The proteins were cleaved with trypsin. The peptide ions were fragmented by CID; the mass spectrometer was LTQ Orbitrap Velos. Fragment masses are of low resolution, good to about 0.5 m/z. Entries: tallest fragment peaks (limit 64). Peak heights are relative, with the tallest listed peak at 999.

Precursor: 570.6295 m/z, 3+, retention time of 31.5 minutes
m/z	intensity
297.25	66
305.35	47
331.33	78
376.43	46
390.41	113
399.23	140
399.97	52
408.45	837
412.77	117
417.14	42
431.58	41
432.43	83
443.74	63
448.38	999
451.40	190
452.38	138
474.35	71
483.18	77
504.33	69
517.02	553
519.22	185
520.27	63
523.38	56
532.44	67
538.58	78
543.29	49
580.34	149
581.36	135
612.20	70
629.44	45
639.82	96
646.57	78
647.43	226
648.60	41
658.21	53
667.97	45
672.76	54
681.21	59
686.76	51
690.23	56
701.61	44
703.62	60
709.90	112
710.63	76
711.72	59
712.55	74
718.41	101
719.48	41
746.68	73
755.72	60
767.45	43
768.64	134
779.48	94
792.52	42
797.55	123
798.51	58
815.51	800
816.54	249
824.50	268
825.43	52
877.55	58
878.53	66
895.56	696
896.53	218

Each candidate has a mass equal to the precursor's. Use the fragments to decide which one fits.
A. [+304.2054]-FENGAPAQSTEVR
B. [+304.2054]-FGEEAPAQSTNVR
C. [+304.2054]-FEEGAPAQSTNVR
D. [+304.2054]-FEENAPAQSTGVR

D = [+304.2054]-FEENAPAQSTGVR.

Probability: 99%
Ions assigned:
ion	m/z
y3	331.33
y8++	408.45
b4++	412.77
y4	432.43
b5++	448.38
y5	519.22
y5 isotope	520.27
b9++	639.82
y6	647.43
y6 isotope	648.60
b11-H2O++	709.90
y7	718.41
y7 isotope	719.48
b12++	768.64
y8-H2O	797.55
y8	815.51
y8 isotope	816.54
b4	824.50
b4 isotope	825.43
b5-H2O	877.55
b5-NH3	878.53
b5	895.56
b5 isotope	896.53